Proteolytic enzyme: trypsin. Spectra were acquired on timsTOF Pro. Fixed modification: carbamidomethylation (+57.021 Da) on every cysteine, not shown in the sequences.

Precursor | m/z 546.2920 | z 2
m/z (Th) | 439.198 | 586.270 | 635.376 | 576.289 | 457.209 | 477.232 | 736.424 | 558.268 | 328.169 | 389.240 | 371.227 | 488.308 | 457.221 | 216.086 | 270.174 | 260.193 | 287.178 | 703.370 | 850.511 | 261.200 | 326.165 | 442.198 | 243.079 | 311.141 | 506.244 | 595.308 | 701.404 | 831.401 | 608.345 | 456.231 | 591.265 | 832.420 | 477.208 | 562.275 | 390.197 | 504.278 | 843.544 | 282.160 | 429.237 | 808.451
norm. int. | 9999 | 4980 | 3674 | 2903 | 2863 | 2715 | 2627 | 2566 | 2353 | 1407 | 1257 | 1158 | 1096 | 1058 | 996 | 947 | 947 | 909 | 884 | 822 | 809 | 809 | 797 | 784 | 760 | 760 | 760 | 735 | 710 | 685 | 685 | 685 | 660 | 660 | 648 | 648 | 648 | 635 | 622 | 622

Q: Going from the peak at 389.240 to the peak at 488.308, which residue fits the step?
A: With a residue mass of 99.068, valine (V) matches the gap of 99.068.

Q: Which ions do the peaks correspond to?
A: b4-H2O+ = 439.198 | b5-H2O+ = 586.270 | y5+ = 635.376 | b4+ = 457.209 | int. TFVE = 477.232 | y6+ = 736.424 | a3+ = 328.169 | y3+ = 389.240 | y3-H2O+ = 371.227 | y4+ = 488.308 | y2+ = 260.193 | b2+ = 243.079

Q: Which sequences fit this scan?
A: [-17.0265]-QMLTFVEIK (confidence 0.99)

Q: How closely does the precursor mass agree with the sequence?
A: The theoretical m/z is 546.2939, which gives an error of -3.5 ppm.

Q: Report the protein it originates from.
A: Vitellogenin (vtg1, Q92093, Oncorhynchus mykiss), residues 260 to 268; the same sequence is also encoded elsewhere (other genes: 46).

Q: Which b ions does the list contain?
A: b2 and b4.

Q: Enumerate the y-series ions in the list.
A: y2, y3, y4, y5 and y6.